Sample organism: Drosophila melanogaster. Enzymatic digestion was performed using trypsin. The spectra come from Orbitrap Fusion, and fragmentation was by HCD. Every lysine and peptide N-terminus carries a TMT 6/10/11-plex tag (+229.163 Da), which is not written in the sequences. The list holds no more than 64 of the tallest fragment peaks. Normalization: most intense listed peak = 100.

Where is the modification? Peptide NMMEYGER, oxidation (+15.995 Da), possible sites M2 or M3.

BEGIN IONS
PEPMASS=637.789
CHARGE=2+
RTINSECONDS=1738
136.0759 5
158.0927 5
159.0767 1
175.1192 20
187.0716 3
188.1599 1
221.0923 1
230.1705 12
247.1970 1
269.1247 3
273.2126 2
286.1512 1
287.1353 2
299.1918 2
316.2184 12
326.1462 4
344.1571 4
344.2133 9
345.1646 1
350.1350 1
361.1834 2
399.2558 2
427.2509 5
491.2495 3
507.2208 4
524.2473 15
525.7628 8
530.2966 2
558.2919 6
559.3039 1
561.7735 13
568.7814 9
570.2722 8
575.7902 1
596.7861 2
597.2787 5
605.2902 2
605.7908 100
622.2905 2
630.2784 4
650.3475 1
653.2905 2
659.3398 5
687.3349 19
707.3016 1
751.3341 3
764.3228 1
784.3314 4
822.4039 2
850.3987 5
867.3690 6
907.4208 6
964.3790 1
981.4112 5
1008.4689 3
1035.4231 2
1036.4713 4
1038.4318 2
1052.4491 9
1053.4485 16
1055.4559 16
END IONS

The modification resides on M2; written in full, NM(+15.99)MEYGER. Ion(s) b2 at 491.2495 and y6 at 784.3314: match for M2, no match for M3.

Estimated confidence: 0.99
Labelled peaks: [(136.0759, "immonium Y"), (158.0927, "y1-17"), (175.1192, "y1"), (230.1705, "whole tag"), (286.1512, "y2-18"), (287.1353, "y2-17"), (316.2184, "a1"), (344.1571, "y3-17"), (344.2133, "b1"), (350.1350, "EYG internal"), (361.1834, "y3"), (427.2509, "b2-64"), (491.2495, "b2"), (507.2208, "y4-17"), (524.2473, "y4"), (558.2919, "b3-64"), (605.7908, "prec-64(2+)"), (622.2905, "b3"), (653.2905, "y5"), (687.3349, "b4-64"), (751.3341, "b4"), (784.3314, "y6"), (850.3987, "b5-64"), (867.3690, "y7-64"), (907.4208, "b6-64")]